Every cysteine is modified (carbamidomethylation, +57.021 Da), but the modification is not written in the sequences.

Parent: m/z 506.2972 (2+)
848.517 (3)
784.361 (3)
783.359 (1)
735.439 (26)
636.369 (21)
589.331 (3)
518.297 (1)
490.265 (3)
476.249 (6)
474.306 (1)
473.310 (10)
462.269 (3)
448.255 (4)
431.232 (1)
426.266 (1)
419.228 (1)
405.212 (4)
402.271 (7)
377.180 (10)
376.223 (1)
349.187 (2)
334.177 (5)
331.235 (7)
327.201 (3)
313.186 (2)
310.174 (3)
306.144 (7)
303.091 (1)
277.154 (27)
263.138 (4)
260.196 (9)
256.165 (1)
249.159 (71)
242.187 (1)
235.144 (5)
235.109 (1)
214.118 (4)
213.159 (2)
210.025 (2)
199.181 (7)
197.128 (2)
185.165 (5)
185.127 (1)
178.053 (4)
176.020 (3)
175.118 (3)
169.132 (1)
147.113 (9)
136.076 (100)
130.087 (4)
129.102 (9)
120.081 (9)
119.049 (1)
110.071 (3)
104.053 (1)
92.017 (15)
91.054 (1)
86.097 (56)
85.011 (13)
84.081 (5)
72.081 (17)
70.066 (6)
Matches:
1) YLVYAAALK (prob. 99%)
Modified residues: none; Error: -0.2 ppm; Explained intensity: 80%; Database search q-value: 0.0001; Measured neutral mass: 1010.580 Da; Order not shown by the fragments: none
Ion assignments: 147.113 -> y1, 260.196 -> y2, 331.235 -> y3, 402.271 -> y4, 473.310 -> y5, 636.369 -> y6, 735.439 -> y7, 848.517 -> y8, 277.154 -> b2, 376.223 -> b3, 129.102 -> y1-18, 130.087 -> y1-17, 242.187 -> y2-18, 310.174 -> y6-17(2+), 249.159 -> a2, 185.127 -> internal AL, 185.165 -> internal LV-28, 213.159 -> internal LV, 214.118 -> internal AAA, 235.109 -> internal YA, 235.144 -> internal VY-28, 256.165 -> internal AAL, 263.138 -> internal VY, 306.144 -> internal YAA, 327.201 -> internal AAAL, 334.177 -> internal VYA, 377.180 -> internal YAAA, 405.212 -> internal VYAA, 72.081 -> V immonium, 84.081 -> K-17 immonium, 86.097 -> L/I immonium, 136.076 -> Y immonium

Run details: Enzymatic digestion was performed using trypsin. Analysis was carried out on Q Exactive HF.